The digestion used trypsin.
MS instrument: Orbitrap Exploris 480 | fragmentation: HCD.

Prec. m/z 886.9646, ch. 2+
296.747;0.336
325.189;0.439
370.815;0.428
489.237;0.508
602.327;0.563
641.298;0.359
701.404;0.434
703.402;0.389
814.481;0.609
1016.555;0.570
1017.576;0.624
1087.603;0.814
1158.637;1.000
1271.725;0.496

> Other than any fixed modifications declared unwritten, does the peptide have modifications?
No modification to report.

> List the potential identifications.
SVDEALAAMALVLAENR (very strong)

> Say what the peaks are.
- y4, 489.237
- y5, 602.327
- y6, 701.404
- y7, 814.481
- y9, 1016.555
- y10, 1087.603
- y11, 1158.637
- y12, 1271.725

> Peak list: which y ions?
y4, y5, y6, y7, y9, y10, y11 and y12.